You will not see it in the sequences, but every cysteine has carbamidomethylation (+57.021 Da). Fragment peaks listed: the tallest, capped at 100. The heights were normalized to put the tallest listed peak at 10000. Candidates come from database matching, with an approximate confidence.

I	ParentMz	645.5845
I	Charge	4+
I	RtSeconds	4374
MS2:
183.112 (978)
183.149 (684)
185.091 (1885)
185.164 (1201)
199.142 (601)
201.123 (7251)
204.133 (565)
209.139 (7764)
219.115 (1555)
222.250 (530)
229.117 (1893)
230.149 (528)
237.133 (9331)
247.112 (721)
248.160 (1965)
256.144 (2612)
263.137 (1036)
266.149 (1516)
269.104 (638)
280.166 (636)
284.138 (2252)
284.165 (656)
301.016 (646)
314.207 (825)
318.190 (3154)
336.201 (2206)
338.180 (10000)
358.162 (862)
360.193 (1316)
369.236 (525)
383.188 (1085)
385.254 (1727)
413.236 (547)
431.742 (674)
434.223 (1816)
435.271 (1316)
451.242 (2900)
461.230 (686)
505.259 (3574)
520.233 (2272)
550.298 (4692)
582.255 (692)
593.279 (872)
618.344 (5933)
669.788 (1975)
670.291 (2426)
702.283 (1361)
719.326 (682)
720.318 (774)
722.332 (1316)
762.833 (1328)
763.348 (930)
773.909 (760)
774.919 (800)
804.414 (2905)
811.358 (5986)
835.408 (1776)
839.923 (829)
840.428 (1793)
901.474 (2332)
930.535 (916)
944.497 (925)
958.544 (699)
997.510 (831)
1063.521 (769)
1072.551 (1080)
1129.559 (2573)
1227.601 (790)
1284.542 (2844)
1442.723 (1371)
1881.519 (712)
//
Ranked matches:
* HVVVDPSLYRPAETNPWLADATK | probable
Mods: none
Formula: C117H179N31O35
Calculated monoisotopic mass: 2578.3180 Da
Bond coverage: 9 of 22
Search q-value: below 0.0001
Protein match: GDP-mannose 4,6-dehydratase (MUR, A0A0K2GG12)
Protein positions: 278-300
Taxon: Nitrospira moscoviensis
Observed mass: 2578.309 Da
Stretches of unproven order: H1-V2, P6-N15, P16-W17, D20-A21, T22-K23
Fragment annotation: 209.139 = a2, 230.149 = y2-H2O, 237.133 = b2, 248.160 = y2, 318.190 = b3-H2O, 336.201 = b3, 413.236 = internal VVVD, 434.223 = y4, 435.271 = b4, 451.242 = y8^2, 505.259 = y5, 550.298 = b5, 618.344 = y6, 839.923 = b15^2, 901.474 = y8, 997.510 = y9-H2O, 1227.601 = y11-H2O

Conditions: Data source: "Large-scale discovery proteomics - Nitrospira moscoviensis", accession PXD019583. Sample from Nitrospira moscoviensis. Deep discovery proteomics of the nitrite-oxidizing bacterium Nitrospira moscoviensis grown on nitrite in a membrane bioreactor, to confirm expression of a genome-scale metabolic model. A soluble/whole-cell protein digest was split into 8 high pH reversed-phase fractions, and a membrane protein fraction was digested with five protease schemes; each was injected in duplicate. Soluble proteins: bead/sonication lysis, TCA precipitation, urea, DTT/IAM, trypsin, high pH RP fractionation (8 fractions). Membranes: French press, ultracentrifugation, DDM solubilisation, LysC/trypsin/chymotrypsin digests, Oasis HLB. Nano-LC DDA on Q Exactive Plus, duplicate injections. Experimental condition: run type: fraction series; strain: M-1; genome: NZ_CP011801.1; material: cells; medium: NOB mineral salts medium with nitrite; setting: membrane bioreactor, steady state; extract: soluble protein fraction, high pH reversed-phase fractionated; fraction: high pH fraction 8. The sample was digested using trypsin.